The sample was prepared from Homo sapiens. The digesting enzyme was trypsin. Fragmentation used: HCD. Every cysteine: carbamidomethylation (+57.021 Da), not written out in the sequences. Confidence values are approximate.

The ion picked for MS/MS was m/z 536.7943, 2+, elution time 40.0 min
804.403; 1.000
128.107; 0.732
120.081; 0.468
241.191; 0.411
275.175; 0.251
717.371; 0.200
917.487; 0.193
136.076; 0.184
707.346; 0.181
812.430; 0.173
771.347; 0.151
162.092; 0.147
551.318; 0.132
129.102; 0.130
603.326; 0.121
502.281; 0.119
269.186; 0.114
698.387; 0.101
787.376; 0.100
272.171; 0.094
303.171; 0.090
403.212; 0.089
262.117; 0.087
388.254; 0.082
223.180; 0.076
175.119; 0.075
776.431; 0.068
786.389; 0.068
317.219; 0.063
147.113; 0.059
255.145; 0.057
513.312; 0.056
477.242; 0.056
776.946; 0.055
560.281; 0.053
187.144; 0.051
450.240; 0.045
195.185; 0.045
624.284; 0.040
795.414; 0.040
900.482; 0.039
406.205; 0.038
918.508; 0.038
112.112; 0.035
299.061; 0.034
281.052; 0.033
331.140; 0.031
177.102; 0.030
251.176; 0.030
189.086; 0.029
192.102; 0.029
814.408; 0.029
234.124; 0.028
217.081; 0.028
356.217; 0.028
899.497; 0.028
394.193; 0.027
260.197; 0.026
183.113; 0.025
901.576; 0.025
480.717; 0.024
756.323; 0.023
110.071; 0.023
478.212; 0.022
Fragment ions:
ion	m/z
y1	175.12
y2	272.17
y3	403.21
y4	502.28
y5	603.33
y6	717.37
y7	804.40
y8	917.49
b2	269.19
b3	356.22
y2-NH3	255.15
y7-H2O	786.39
y7-NH3	787.38
y7-NH3^2	394.19
y8-H2O^2	450.24
b2-H2O	251.18
a1	128.11
a2	241.19
First choice: [+42.0106]-LLSNTVMPR [0.99]
Mods: acetylation on the N-terminus
Theoretical neutral mass: 1071.5747 Da
Share of listed intensity explained: 50%
Backbone bonds with an ion: 8 of 8
From protein: Catenin alpha-1 (CTNNA1, P35221)
Position in protein: 578-586